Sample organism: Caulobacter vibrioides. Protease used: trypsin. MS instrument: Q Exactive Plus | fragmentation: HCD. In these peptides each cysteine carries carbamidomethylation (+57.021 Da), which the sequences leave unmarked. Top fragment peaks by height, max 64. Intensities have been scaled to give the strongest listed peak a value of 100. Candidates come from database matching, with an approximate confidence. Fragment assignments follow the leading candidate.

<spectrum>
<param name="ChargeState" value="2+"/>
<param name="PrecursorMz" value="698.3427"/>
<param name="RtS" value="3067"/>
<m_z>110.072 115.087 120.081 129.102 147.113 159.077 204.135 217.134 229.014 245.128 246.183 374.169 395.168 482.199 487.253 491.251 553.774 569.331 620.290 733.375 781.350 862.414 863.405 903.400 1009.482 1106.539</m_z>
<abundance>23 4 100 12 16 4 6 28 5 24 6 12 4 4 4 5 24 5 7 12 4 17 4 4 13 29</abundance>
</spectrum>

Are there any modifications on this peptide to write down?
No, nothing to report.

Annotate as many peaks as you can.
147.113 [y1 +K], 204.135 [y2 +G], 491.251 [y5 +ATD], 620.290 [y6 +E], 733.375 [y7 +I], 862.414 [y8 +E], 1009.482 [y9 +F], 1106.539 [y10 +P], 553.774 [y10^2], 129.102 [y1-H2O], 115.087 [a2], 217.134 [internal FP-CO], 245.128 [internal FP], 374.169 [internal PFE], 487.253 [internal PFEI], 120.081 [Imm-F]

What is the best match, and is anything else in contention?
AAFPFEIEATDGK
Certainty: 99%

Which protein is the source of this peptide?
Queuine tRNA-ribosyltransferase (tgt, Q9A7Y1), residues 2 to 14.